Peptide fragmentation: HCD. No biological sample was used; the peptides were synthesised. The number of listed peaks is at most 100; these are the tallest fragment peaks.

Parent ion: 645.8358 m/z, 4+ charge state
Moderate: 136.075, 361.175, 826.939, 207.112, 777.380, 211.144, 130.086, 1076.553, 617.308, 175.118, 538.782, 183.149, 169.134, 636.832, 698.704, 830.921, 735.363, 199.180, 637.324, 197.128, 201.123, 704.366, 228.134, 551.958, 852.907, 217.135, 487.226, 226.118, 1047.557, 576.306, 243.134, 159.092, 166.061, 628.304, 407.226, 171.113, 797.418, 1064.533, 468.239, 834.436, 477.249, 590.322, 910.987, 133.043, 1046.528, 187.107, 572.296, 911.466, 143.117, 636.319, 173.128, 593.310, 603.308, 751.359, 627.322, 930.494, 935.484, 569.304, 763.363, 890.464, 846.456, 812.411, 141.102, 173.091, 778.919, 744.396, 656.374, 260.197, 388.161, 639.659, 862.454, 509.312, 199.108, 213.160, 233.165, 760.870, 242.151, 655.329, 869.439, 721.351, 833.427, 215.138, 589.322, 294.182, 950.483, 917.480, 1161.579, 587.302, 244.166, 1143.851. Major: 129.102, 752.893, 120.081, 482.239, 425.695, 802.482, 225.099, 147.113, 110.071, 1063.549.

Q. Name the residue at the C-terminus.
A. Lysine (K).

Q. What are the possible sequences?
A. {"SHYVPHELIPTESC(+57.02)KPLNIAFK": "firm"}

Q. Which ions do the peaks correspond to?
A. immonium H at 110.071, immonium F at 120.081, y1-H2O at 129.102, y1-NH3 at 130.086, immonium C(cam) at 133.043, immonium Y at 136.075, y1 at 147.113, b2 at 225.099, y2 at 294.182, b6 2+ at 361.175, b3 at 388.161, b7 2+ at 425.695, internal PHEL at 477.249, b8 2+ at 482.239, b4 at 487.226, b9 2+ at 538.782, b10 2+ at 587.302, y10 2+ at 589.322, internal PLNIAF at 656.374, y18 3+ at 698.704, y12 2+ at 704.366, b6 at 721.351, y13 2+ at 752.893, y7 at 802.482, y16 2+ at 930.494, y18 2+ at 1047.557, b9 at 1076.553